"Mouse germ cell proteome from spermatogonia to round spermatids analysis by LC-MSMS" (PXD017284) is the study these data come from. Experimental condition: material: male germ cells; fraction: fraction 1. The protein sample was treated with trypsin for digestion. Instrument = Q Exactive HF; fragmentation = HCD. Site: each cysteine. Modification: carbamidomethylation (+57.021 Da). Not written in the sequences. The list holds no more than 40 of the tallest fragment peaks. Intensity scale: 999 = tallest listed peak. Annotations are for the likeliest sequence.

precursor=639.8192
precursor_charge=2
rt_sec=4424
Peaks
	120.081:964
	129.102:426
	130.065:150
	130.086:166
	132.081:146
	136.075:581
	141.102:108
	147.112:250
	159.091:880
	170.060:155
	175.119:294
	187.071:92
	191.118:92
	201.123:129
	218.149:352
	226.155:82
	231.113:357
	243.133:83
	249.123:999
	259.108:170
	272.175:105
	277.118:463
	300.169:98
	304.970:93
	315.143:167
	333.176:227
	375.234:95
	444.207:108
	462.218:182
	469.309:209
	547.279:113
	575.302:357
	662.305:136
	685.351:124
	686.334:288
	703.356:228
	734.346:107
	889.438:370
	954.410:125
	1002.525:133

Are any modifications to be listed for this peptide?
None.

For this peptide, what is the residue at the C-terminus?
Lysine, i.e. K.

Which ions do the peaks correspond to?
immonium F = 120.08, y1-18 = 129.10, y1-17 = 130.09, y1 = 147.11, immonium W = 159.09, int DA = 187.07, y2-17 = 201.12, y2 = 218.15, int LE = 243.13, a2 = 249.12, b2-18 = 259.11, int LW-28 = 272.18, b2 = 277.12, int LW = 300.17, int WQ = 315.14, y3 = 333.18, y4-18 = 444.21, y4 = 462.22, y5 = 575.30, y6-18 = 685.35, b5-18 = 686.33, y6 = 703.36, y7 = 889.44, y8 = 1002.53

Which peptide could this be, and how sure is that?
EFLWQLEDAK
Probability: 0.99

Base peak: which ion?
That's a2 at m/z 249.123, in other words the first 2 residues (EF), charge 1+, minus CO.

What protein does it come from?
Centrosomal protein of 112 kDa (Cep112, Q5PR68), residues 644 to 653.